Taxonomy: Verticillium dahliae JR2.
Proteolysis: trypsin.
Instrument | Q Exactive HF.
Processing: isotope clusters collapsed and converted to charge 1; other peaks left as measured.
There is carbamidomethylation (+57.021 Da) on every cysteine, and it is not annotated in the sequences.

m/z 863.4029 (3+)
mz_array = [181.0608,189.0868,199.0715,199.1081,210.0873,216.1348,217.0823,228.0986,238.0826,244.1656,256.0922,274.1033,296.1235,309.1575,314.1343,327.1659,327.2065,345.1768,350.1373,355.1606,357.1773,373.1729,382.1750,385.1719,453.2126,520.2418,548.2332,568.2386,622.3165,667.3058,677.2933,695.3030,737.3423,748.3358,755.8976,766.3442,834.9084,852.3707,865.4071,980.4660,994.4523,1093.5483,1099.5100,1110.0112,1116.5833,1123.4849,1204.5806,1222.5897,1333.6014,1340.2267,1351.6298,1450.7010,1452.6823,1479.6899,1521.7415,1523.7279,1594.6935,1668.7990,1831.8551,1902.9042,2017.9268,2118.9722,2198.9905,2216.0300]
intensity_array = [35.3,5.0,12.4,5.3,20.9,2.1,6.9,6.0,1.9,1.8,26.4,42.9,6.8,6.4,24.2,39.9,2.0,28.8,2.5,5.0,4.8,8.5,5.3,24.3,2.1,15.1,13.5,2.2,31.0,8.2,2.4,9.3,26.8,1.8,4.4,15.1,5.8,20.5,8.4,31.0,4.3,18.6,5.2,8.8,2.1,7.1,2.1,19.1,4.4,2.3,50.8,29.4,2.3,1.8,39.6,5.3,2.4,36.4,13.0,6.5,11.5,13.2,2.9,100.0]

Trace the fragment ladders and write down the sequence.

The precursor ion at m/z 863.4029 carries charge 3+, so its neutral mass is 2587.187 Da.

y ladder, starting at 19.018 for water plus a proton, read from the C-terminus:
y ion 622.3165: +603.2987 = a gap (residues unknown)
y ion 737.3423: +115.0258 = D
y ion 852.3707: +115.0284 = D
y ion 980.4660: +128.0953 = K
y ion 1093.5483: +113.0823 = L/I
y ion 1222.5897: +129.0414 = E
y ion 1351.6298: +129.0401 = E
y ion 1450.7010: +99.0712 = V
y ion 1521.7415: +71.0405 = A
y ion 1668.7990: +147.0575 = F
y ion 1831.8551: +163.0561 = Y
y ion 1902.9042: +71.0491 = A
y ion 2017.9268: +115.0226 = D
y ion 2118.9722: +101.0454 = T
y ion 2216.0300: +97.0578 = P
Delta mass, final y ion to intact peptide (MH+): 372.16 = possibly W + W

Starting from a proton (1.007), the b series reads from the N-terminus:
b2 217.0823: +216.0750 = a gap that fits D + T, or E + S (order open)
b3 274.1033: +57.0210 = G
b4 373.1729: +99.0696 = V

Putting the steps together: (216.0750 Da)GVPTDAYFAVEELKDD(603.2987 Da). This is not a full sequence. I and L are not distinguished.

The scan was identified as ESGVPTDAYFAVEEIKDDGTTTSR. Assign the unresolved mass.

ES weighs 216.075, for the gap of 216.0750.
GTTTSR weighs 603.298, for the gap of 603.2987.
Calculated mass 2587.193 Da; observed 2587.187 Da.

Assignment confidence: 99%
Peak assignments:
189.09,a(2)
199.07,b(2)-18
199.11,internal-PT
217.08,b(2)
256.09,b(3)-18
274.10,b(3)
296.12,internal-PTD-18
314.13,internal-PTD
345.18,a(4)
350.14,internal-DAY
355.16,b(4)-18
373.17,b(4)
382.18,internal-AYF
385.17,internal-PTDA
453.21,internal-AYFA
548.23,internal-PTDAY
622.32,y(6)
695.30,internal-PTDAYF
737.34,y(7)
834.91,y(15)^2+
852.37,y(8)
980.47,y(9)
1093.55,y(10)
1099.51,y(20)-18^2+
1204.58,y(11)-18
1222.59,y(11)
1351.63,y(12)
1450.70,y(13)
1521.74,y(14)
1668.80,y(15)
1831.86,y(16)
1902.90,y(17)
2017.93,y(18)
2118.97,y(19)
2198.99,y(20)-17
2216.03,y(20)